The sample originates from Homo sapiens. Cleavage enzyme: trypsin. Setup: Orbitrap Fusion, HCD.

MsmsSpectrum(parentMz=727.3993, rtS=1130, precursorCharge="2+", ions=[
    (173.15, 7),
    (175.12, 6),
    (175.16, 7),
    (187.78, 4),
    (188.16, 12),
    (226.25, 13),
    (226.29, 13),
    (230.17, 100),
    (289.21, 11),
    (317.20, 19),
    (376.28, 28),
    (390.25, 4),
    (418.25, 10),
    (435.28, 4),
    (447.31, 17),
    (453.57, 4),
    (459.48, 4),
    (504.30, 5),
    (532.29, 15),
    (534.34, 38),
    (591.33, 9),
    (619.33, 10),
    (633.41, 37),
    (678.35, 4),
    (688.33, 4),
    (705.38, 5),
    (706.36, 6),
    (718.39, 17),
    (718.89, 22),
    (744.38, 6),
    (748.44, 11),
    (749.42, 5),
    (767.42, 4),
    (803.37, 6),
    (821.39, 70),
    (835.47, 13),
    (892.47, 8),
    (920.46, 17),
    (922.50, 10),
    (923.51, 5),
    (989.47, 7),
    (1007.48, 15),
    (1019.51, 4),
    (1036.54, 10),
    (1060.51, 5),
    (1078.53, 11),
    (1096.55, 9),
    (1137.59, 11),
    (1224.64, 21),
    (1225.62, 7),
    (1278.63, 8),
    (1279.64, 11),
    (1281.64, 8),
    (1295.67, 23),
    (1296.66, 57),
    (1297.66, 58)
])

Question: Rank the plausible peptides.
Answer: (tmt)-STNSSDVSAK(tmt)
Certainty: 99%
Competing matches: none

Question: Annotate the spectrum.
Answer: 230.17 (intact tag), 821.39 (b6+), 534.34 (y3+), 633.41 (y4+), 376.28 (y1+), 718.89 (precursor-NH3++), 317.20 (b1+), 920.46 (b7+), 718.39 (precursor-H2O++), 447.31 (y2+), 1007.48 (b8+), 532.29 (b3+), 835.47 (y6+), 1078.53 (b9+), 1137.59 (y9+), 289.21 (a1+), 748.44 (y5+), 1036.54 (y8+), 922.50 (y7+), 418.25 (b2+), 619.33 (b4+), 591.33 (a4+), 989.47 (b8-H2O+), 706.36 (b5+), 803.37 (b6-H2O+), 504.30 (a3+), 1060.51 (b9-H2O+), 390.25 (a2+), 1019.51 (y8-NH3+)

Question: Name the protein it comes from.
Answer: WD repeat and HMG-box DNA-binding protein 1 (WDHD1, O75717), residues 890 to 899.

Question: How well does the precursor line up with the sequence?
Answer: The calculated value is m/z 727.3986, and the resulting error is +1.0 ppm.

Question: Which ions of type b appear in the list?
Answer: b1, b2, b3, b4, b5, b6, b7, b8 and b9.

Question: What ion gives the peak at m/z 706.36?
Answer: The ion b5+ accounts for m/z 706.36: the first 5 residues (STNSS), charge 1+.